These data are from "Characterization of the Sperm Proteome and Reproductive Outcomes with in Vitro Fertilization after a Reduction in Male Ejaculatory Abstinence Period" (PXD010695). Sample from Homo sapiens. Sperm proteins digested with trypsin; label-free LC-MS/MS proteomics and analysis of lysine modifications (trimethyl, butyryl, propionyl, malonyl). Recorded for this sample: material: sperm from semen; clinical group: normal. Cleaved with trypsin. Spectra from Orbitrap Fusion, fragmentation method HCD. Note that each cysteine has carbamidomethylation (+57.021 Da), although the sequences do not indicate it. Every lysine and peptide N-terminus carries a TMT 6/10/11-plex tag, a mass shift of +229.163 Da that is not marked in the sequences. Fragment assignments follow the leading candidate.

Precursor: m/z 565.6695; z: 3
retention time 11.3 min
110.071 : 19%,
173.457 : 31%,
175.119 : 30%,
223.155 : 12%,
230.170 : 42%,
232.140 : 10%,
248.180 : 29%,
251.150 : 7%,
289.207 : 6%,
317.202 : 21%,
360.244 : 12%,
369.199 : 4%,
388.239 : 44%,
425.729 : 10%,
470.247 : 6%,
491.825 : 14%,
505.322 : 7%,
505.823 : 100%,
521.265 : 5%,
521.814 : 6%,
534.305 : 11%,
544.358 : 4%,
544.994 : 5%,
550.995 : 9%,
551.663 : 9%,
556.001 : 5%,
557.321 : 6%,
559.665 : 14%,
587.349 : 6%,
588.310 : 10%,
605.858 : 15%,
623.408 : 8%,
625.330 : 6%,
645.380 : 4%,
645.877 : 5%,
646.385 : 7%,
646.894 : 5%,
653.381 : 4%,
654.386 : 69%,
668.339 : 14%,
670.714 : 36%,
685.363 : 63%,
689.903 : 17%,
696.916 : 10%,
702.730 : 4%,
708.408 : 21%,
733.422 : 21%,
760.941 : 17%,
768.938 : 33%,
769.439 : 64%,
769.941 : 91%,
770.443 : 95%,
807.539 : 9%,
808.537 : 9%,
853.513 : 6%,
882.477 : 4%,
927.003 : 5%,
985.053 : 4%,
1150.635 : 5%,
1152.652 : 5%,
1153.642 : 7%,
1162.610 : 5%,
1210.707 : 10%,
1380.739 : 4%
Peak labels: [(175.119, "y1"), (230.170, "cleaved tag"), (289.207, "a1"), (317.202, "b1"), (360.244, "a2"), (388.239, "b2"), (505.823, "b6++"), (521.814, "y7++"), (559.665, "p-H2O+++"), (588.310, "y5"), (605.858, "y9++"), (623.408, "internal-PPAK"), (645.380, "y10-H2O++"), (645.877, "y10-NH3++"), (653.381, "b5"), (654.386, "y10++"), (668.339, "y6-NH3"), (685.363, "y6"), (689.903, "y11++"), (696.916, "b10++"), (760.941, "b11++"), (1210.707, "y9")]
Ranked matches:
1) SAPPAKPPSTQR [99%]
Mods: only the fixed ones
Elemental formula: C69[13C]8H129N19[15N]2O21
Calculated monoisotopic mass: 1693.9881 Da
Mass error: -0.8 ppm
Intensity explained: 44%
Bond coverage: 8 of 11
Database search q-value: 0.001
Protein match: A-kinase anchor protein 4 (AKAP4, Q5JQC9)
Protein's organism: Homo sapiens
Residues whose order the peaks leave open: P4-A5, P8-T10